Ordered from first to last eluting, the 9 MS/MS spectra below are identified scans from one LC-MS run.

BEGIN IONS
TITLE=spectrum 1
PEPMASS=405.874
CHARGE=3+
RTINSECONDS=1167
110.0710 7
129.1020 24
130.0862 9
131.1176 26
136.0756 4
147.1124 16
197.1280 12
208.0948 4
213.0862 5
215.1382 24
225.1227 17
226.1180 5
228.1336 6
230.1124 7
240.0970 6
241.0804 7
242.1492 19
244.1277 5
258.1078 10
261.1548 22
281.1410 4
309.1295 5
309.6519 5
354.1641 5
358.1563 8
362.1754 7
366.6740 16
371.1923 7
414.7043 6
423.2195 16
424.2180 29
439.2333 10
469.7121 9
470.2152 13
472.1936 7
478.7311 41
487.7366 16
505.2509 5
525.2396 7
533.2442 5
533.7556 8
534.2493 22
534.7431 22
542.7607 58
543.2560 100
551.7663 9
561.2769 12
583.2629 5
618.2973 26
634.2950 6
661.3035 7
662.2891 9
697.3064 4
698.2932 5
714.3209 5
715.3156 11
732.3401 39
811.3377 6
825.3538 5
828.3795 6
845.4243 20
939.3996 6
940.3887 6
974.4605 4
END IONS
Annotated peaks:
147.1124 y1+ +K
261.1548 y2+ +N
424.2180 y3+ +Y
561.2769 y4+ +H
281.1410 y4++
618.2973 y5+ +G
309.6519 y5++
732.3401 y6+ +N
366.6740 y6++
845.4243 y7+ +L
423.2195 y7++
974.4605 y8+ +E
487.7366 y8++
551.7663 y9++ +Q
242.1492 b2+ +IQ
371.1923 b3+ +E
129.1020 y1-H2O+
130.0862 y1-NH3+
244.1277 y2-NH3+
715.3156 y6-NH3+
358.1563 y6-NH3++
414.7043 y7-NH3++
478.7311 y8-H2O++
542.7607 y9-H2O++
543.2560 y9-NH3++
225.1227 b2-NH3+
354.1641 b3-NH3+
228.1336 int. LN
230.1124 int. QE-CO
240.0970 int. QE-H2O
258.1078 int. QE
309.1295 int. NGH
472.1936 int. NGHY
110.0710 Imm-H
136.0756 Imm-Y
Call: IQELNGHYNK (very high, 99%)

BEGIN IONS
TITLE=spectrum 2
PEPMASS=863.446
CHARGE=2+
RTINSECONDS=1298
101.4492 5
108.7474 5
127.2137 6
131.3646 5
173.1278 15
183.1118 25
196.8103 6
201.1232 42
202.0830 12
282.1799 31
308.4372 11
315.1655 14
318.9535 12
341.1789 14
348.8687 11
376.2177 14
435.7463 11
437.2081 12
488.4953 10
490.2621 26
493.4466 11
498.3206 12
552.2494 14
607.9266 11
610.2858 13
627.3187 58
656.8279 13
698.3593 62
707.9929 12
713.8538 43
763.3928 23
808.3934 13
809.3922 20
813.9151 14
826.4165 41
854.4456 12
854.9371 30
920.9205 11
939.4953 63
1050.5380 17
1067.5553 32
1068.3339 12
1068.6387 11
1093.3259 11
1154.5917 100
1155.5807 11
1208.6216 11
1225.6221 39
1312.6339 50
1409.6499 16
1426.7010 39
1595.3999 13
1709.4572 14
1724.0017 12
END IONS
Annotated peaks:
376.2177 y4+
490.2621 y5+ +N
627.3187 y6+ +H
698.3593 y7+ +A
826.4165 y8+ +Q
939.4953 y9+ +L
1067.5553 y10+ +Q
1154.5917 y11+ +S
1225.6221 y12+ +A
656.8279 y13++ +S
1426.7010 y14+ +N
713.8538 y14++
763.3928 y15++ +V
813.9151 y16++ +T
201.1232 b2+ +VT
610.2858 y6-NH3+
809.3922 y8-NH3+
1050.5380 y10-NH3+
183.1118 b2-H2O+
282.1799 b3-H2O+
173.1278 a2+
854.4456 precursor-H2O++
854.9371 precursor-NH3++
202.0830 int. NS
315.1655 int. TVN
Call: VTVNSASQLQAHNTGAK (very high, 99%)

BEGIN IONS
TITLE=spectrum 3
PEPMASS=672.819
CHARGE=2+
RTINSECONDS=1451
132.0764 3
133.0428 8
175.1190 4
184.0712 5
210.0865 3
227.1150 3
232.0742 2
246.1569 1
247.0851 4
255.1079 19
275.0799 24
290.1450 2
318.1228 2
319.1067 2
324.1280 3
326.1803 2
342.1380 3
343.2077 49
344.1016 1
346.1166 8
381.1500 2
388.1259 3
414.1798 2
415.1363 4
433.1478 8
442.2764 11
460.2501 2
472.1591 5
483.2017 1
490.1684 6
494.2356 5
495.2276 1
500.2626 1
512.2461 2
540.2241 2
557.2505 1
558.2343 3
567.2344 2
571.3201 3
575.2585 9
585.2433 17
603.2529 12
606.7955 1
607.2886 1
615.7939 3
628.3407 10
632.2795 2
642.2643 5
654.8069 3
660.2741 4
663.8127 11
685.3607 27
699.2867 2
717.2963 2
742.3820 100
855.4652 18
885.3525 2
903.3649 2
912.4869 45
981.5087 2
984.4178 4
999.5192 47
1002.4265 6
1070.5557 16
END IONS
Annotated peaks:
175.1190 y1+ +R
246.1569 y2+ +A
343.2077 y3+ +P
442.2764 y4+ +V
571.3201 y5+ +E
628.3407 y6+ +G
685.3607 y7+ +G
742.3820 y8+ +G
855.4652 y9+ +L
912.4869 y10+ +G
999.5192 y11+ +S
500.2626 y11++
1070.5557 y12+ +A
615.7939 y13++ +C[Carbamidomethyl]
275.0799 b3+ +GGC[Carbamidomethyl]
346.1166 b4+ +A
433.1478 b5+ +S
490.1684 b6+ +G
603.2529 b7+ +L
660.2741 b8+ +G
717.2963 b9+ +G
903.3649 b11+ +GE
1002.4265 b12+ +V
326.1803 y3-NH3+
981.5087 y11-H2O+
606.7955 y13-H2O++
607.2886 y13-NH3++
415.1363 b5-H2O+
472.1591 b6-H2O+
585.2433 b7-H2O+
642.2643 b8-H2O+
699.2867 b9-H2O+
885.3525 b11-H2O+
984.4178 b12-H2O+
247.0851 a3+
318.1228 a4+
575.2585 a7+
632.2795 a8+
663.8127 precursor-H2O++
232.0742 int. C[Carbamidomethyl]A
319.1067 int. C[Carbamidomethyl]AS
133.0428 Imm-C(cam)
Call: GGC[Carbamidomethyl]ASGLGGGEVPAR (very high, 99%)

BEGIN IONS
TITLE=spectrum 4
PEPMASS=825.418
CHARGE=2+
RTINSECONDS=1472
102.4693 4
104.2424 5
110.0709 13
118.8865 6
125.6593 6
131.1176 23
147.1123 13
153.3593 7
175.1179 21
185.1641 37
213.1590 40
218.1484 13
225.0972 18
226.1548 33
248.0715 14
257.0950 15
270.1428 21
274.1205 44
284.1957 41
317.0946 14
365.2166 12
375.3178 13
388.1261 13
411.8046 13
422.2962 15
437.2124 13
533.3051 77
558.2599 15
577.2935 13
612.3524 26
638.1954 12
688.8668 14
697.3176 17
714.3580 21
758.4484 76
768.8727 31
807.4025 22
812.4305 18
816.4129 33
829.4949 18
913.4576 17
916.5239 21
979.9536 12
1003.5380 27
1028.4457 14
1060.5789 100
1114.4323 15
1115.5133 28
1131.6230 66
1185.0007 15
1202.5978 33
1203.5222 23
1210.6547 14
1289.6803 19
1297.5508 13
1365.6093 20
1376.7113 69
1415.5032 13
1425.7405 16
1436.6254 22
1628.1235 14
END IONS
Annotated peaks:
147.1123 y1+ +K
218.1484 y2+ +A
365.2166 y3+ +F
533.3051 y5+ +PA
758.4484 y7+ +PK
829.4949 y8+ +A
916.5239 y9+ +S
1003.5380 y10+ +S
1060.5789 y11+ +G
1131.6230 y12+ +A
1289.6803 y14+ +SA
1376.7113 y15+ +S
688.8668 y15++
768.8727 y16++ +C[Carbamidomethyl]
274.1205 b2+ +LC[Carbamidomethyl]
816.4129 precursor-H2O++
226.1548 int. PK
612.3524 int. PKPAFA
Call: LC[Carbamidomethyl]SSAAGSSAPKPAFAK (very high, 99%)

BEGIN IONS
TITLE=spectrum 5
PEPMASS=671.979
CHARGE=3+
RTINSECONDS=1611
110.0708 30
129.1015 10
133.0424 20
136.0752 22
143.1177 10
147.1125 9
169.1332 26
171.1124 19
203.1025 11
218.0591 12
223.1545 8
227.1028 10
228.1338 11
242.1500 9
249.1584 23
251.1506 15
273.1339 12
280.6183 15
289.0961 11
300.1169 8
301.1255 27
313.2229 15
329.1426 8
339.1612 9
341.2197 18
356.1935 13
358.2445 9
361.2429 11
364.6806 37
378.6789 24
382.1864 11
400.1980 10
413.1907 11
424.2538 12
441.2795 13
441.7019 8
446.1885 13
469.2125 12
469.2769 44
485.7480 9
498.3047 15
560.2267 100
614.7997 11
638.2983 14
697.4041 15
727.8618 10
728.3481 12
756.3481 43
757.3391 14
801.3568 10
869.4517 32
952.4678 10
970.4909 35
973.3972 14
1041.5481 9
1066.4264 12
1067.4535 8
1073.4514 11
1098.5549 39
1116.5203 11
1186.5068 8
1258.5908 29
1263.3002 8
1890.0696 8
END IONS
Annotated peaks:
147.1125 y1+ +K
361.2429 y3+ +TL
498.3047 y4+ +H
697.4041 y6+ +QA
869.4517 y8+ +GD
970.4909 y9+ +T
485.7480 y9++
1041.5481 y10+ +A
1098.5549 y11+ +G
1258.5908 y12+ +C[Carbamidomethyl]
727.8618 y14++ +PV
301.1255 b2+ +HY
400.1980 b3+ +V
560.2267 b4+ +C[Carbamidomethyl]
280.6183 b4++
329.1426 b5++ +P
756.3481 b6+ +V
378.6789 b6++
973.3972 b8+ +C[Carbamidomethyl]G
129.1015 y1-H2O+
952.4678 y9-H2O+
382.1864 b3-H2O+
273.1339 a2+
218.0591 int. C[Carbamidomethyl]G
289.0961 int. C[Carbamidomethyl]GA
110.0708 Imm-H
133.0424 Imm-C(cam)
136.0752 Imm-Y
Call: HYVC[Carbamidomethyl]PVC[Carbamidomethyl]GATGDQAHTLK (very high, 99%)

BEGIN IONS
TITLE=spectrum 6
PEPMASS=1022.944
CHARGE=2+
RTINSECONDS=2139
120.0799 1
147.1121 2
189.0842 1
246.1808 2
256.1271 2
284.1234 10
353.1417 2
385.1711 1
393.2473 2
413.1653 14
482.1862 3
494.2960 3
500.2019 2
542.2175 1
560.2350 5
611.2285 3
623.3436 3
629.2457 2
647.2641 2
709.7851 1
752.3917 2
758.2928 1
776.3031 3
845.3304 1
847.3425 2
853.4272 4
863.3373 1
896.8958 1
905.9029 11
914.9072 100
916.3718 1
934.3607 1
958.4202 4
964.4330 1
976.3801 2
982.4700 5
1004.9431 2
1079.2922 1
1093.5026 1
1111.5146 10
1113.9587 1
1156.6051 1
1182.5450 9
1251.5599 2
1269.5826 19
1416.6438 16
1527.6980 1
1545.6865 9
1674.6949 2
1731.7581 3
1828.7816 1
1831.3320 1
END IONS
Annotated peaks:
147.1121 y1+ +K
246.1808 y2+ +V
393.2473 y3+ +F
494.2960 y4+ +T
623.3436 y5+ +E
752.3917 y6+ +E
853.4272 y7+ +T
982.4700 y8+ +E
1111.5146 y9+ +E
1182.5450 y10+ +A
1269.5826 y11+ +S
1416.6438 y12+ +F
1545.6865 y13+ +E
1731.7581 y15+ +GE
1828.7816 y16+ +P
914.9072 y16++
958.4202 y17++ +S
500.2019 b5+
629.2457 b6+ +E
776.3031 b7+ +F
863.3373 b8+ +S
934.3607 b9+ +A
1093.5026 y9-H2O+
1251.5599 y11-H2O+
1527.6980 y13-H2O+
905.9029 y16-H2O++
353.1417 b4-H2O+
482.1862 b5-H2O+
611.2285 b6-H2O+
758.2928 b7-H2O+
845.3304 b8-H2O+
916.3718 b9-H2O+
189.0842 a2+
284.1234 int. PGE
413.1653 int. PGEE
560.2350 int. PGEEF
647.2641 int. PGEEFS
120.0799 Imm-F
Call: ESPGEEFSAEETEETFVK (very high, 99%)

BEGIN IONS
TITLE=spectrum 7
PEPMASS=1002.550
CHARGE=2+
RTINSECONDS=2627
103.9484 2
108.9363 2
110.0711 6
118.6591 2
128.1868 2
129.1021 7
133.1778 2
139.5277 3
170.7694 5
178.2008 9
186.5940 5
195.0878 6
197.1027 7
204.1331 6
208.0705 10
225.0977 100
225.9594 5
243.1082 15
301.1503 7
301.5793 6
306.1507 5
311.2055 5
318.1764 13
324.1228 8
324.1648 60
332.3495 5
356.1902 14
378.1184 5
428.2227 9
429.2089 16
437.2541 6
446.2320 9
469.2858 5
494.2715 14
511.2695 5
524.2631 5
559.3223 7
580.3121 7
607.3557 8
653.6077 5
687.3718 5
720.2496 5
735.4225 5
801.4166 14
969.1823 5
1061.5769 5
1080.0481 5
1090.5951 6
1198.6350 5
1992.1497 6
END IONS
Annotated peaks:
204.1331 y2+ +GK
318.1764 y3+ +N
446.2320 y4+ +Q
559.3223 y5+ +I
687.3718 y6+ +Q
801.4166 y7+ +N
225.0977 b2+ +SH
324.1648 b3+ +V
437.2541 b4+ +L
494.2715 b5+ +G
607.3557 b6+ +L
735.4225 b7+ +Q
1090.5951 b10+ +NQL
129.1021 y1-H2O+
301.1503 y3-NH3+
428.2227 y4-H2O+
429.2089 y4-NH3+
306.1507 b3-H2O+
197.1027 a2+
243.1082 int. QN
356.1902 int. LQN
110.0711 Imm-H
Call: SHVLGLQNQLINQIQNGK (very high, 99%)

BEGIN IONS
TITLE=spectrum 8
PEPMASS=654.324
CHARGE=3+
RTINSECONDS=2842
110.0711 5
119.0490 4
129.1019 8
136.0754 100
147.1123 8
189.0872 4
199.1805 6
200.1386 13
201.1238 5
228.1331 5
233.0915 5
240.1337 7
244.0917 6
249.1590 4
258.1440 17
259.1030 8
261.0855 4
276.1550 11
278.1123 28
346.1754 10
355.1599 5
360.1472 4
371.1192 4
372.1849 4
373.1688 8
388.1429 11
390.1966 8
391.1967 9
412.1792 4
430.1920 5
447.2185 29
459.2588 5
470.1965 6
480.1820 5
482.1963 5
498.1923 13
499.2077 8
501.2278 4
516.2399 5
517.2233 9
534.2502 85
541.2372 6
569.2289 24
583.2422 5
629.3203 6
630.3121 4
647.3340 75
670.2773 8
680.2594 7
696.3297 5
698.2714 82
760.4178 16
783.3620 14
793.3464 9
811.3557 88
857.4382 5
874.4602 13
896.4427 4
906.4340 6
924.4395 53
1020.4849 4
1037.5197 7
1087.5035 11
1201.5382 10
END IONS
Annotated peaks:
147.1123 y1+ +K
276.1550 y2+ +E
390.1966 y3+ +N
447.2185 y4+ +G
534.2502 y5+ +S
647.3340 y6+ +I
760.4178 y7+ +I
874.4602 y8+ +N
1037.5197 y9+ +Y
498.1923 b5+
569.2289 b6+ +A
698.2714 b7+ +E
811.3557 b8+ +I
924.4395 b9+ +I
1087.5035 b10+ +Y
1201.5382 b11+ +N
129.1019 y1-H2O+
258.1440 y2-H2O+
372.1849 y3-H2O+
373.1688 y3-NH3+
430.1920 y4-NH3+
516.2399 y5-H2O+
517.2233 y5-NH3+
629.3203 y6-H2O+
630.3121 y6-NH3+
857.4382 y8-NH3+
480.1820 b5-H2O+
680.2594 b7-H2O+
793.3464 b8-H2O+
906.4340 b9-H2O+
189.0872 a2+
470.1965 a5+
541.2372 a6+
670.2773 a7+
783.3620 a8+
896.4427 a9+
200.1386 int. NI-CO
201.1238 int. IS
228.1331 int. NI
244.0917 int. NE
259.1030 int. SGN
278.1123 int. YN
388.1429 int. SGNE
391.1967 int. IYN
110.0711 Imm-H
136.0754 Imm-Y
Call: DTGSHAEIIYNIISGNEK (very high, 99%)

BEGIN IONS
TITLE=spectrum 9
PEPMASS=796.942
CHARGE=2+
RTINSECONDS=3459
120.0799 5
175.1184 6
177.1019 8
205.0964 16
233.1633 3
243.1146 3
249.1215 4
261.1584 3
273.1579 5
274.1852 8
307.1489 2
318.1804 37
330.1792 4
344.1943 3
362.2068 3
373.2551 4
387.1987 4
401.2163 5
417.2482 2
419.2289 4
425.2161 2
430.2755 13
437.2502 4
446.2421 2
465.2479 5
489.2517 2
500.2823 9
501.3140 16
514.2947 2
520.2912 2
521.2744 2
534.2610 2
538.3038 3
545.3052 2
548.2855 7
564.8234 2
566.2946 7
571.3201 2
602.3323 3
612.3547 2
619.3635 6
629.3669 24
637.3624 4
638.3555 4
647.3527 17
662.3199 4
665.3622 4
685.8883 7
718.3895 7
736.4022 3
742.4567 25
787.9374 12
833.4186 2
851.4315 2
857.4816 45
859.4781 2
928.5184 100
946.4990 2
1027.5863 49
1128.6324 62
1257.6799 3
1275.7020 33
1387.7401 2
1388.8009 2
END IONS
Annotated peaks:
175.1184 y1+ +R
274.1852 y2+ +V
373.2551 y3+ +V
430.2755 y4+ +G
501.3140 y5+ +A
629.3669 y6+ +Q
742.4567 y7+ +L
857.4816 y8+ +D
928.5184 y9+ +A
1027.5863 y10+ +V
514.2947 y10++
1128.6324 y11+ +T
564.8234 y11++
1275.7020 y12+ +F
638.3555 y12++
205.0964 b2+ +GF
318.1804 b3+ +L
465.2479 b4+ +F
566.2946 b5+ +T
665.3622 b6+ +V
736.4022 b7+ +A
851.4315 b8+ +D
1257.6799 y12-H2O+
685.8883 y13-H2O++
548.2855 b5-H2O+
647.3527 b6-H2O+
718.3895 b7-H2O+
833.4186 b8-H2O+
946.4990 b9-H2O+
177.1019 a2+
437.2502 a4+
538.3038 a5+
787.9374 precursor-H2O++
233.1633 int. FL-CO
249.1215 int. FT
261.1584 int. FL
344.1943 int. LFT-H2O
362.2068 int. LFT
419.2289 int. FTVA
120.0799 Imm-F
Call: GFLFTVADLQAGVVR (very high, 99%)

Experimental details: Sample conditions: run type: standard. Peptides were fragmented with HCD. Material: synthetic peptides.